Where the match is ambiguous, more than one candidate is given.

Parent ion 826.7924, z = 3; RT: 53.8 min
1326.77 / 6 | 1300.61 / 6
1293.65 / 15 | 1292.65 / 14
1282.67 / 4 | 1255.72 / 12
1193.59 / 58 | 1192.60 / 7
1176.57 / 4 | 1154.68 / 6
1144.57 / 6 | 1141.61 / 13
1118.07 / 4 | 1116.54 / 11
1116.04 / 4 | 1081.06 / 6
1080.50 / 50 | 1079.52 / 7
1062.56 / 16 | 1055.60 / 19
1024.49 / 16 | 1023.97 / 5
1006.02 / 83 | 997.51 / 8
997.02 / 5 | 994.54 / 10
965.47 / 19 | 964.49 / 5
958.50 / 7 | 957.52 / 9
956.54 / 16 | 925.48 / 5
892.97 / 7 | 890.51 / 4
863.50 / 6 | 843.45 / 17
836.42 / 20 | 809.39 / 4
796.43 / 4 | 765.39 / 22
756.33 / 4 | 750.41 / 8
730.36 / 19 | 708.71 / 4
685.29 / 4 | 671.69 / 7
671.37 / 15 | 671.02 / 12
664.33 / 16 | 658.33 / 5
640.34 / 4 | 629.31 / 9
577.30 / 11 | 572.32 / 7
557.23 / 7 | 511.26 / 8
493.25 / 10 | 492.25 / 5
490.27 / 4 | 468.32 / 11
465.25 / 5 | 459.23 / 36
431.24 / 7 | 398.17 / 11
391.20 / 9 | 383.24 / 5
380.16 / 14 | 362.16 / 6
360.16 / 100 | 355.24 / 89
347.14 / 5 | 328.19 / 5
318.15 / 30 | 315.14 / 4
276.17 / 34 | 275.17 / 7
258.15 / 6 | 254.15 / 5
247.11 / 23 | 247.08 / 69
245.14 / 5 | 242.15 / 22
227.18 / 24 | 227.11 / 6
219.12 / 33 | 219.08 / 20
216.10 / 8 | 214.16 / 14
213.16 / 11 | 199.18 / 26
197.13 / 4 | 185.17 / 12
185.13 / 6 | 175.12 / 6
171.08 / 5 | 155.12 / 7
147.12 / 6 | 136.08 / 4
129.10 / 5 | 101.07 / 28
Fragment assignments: [(175.12, "y1 +R"), (492.25, "y4 +ETS"), (629.31, "y5 +H"), (730.36, "y6 +T"), (843.45, "y7 +I"), (956.54, "y8 +I"), (1055.60, "y9 +V"), (1255.72, "y11 +TV"), (1326.77, "y12 +A"), (892.97, "y16^2+"), (1006.02, "y18^2+ +PE"), (1062.56, "y19^2+ +L"), (708.71, "y19^3+"), (227.18, "b2 +IL"), (355.24, "b3 +Q"), (468.32, "b4 +L"), (997.02, "y18-18^2+"), (997.51, "y18-17^2+"), (199.18, "a2"), (557.23, "internal PESNE"), (685.29, "internal PESNEQ"), (101.07, "imm Q")]
Best hit: ILQLPESNEQATVVIITHETSR (90%)
Calculated mass: 2477.3126 Da
Error: +17.3 ppm
Bond coverage: 13 of 21
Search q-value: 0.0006
Source protein: Homoserine dehydrogenase (hom, A0A1D2KIY0)
Observed mass: 2477.355 Da
Residues whose order the peaks leave open: P5-E6, S7-Q10, T12-V13, E19-S21
Another precursor seems to contribute: DMLVLDEATSSVDTR, charge 2, m/z 826.41; its peaks: b2 247.08, y2 276.17, b3 360.16, y3 391.20, b4 459.23, y4 490.27, b5 572.32, y5 577.30, y6 664.33, y7 765.39, y8 836.42, y9 965.47, y10 1080.50, y11 1193.59, y12 1292.65

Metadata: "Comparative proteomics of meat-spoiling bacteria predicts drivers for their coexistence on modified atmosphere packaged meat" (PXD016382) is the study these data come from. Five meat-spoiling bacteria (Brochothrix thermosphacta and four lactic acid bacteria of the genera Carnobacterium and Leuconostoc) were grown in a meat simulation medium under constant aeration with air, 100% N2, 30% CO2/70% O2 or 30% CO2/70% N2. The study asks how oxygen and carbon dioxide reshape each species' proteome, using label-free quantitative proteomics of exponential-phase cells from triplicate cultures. Sample conditions: material: bacterial cells; medium: meat simulation medium; time: exponential growth phase. Enzyme used for proteolysis: trypsin. These are HCD spectra acquired on Q Exactive HF-X.